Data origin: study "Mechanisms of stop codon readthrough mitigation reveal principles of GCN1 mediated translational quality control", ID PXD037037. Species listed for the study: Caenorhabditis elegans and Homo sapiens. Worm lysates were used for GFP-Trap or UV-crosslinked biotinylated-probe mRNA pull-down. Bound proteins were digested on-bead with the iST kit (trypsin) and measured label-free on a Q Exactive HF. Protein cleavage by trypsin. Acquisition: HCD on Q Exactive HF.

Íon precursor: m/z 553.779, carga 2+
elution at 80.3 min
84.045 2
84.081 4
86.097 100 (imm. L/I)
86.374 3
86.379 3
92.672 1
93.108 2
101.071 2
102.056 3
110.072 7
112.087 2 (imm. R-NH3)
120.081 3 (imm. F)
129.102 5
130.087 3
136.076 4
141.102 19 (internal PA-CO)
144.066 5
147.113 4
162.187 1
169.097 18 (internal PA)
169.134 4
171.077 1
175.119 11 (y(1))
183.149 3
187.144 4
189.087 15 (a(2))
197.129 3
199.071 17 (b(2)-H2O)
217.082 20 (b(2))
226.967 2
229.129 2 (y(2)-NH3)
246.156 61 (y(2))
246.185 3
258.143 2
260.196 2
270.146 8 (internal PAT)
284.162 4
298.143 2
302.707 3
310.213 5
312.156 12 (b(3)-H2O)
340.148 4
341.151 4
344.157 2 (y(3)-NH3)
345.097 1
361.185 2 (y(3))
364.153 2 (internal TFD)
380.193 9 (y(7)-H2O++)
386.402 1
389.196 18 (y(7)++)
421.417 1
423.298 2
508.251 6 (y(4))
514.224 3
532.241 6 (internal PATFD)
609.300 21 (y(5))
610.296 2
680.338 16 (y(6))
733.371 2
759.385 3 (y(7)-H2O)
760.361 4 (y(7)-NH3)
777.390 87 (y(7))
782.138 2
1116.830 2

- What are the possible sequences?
  DTIPATFDAR
Conf.: 0.99

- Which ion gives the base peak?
  The ion imm. L/I accounts for m/z 86.097: the immonium ion of leucine or isoleucine.

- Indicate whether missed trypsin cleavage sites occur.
  None present.